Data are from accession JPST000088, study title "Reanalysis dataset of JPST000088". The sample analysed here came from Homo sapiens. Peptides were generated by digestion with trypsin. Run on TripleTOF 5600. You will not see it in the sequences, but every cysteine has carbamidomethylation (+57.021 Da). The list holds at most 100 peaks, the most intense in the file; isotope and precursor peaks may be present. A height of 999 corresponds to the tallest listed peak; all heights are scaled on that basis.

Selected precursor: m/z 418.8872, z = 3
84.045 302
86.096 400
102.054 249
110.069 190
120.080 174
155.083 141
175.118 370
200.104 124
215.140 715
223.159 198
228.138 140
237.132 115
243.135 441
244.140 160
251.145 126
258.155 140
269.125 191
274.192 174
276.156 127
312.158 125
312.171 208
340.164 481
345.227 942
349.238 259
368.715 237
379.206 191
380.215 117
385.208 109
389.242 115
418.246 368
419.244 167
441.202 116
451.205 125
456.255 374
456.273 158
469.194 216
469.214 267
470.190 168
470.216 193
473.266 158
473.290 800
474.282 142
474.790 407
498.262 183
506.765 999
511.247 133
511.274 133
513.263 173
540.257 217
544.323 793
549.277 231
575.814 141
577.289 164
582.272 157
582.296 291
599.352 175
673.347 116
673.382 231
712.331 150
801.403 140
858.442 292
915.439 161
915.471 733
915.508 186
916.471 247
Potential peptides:
* LEPGGGAEAQAVR (secure)
Calculated monoisotopic mass: 1253.6364 Da
Protein match: Filamin-C (FLNC, Q14315)
Residues: 1015-1027
Precursor neutral mass: 1253.640 Da
Residues the ladder does not order: L1-E2
Interpreted peaks: 506.765 [y11^2]; 345.227 [y3]; 473.290 [y4]; 544.323 [y5]; 915.471 [y10]; 215.140 [a2]; 340.164 [internal-PGGGA]; 243.135 [b2]; 86.096 [immonium L/I]; 456.255 [y4-NH3]; 175.118 [y1]; 84.045 [immonium E-H2O]; 858.442 [y9]; 582.296 [b7]; 916.471 [y10+i]; 269.125 [internal-PGGG]; 379.206 [b4-H2O]; 498.262 [y11-NH3^2]; 274.192 [y2]; 244.140 [b2+i]; 155.083 [internal-PG]; 511.247 [b6]; 200.104 [internal-AQ]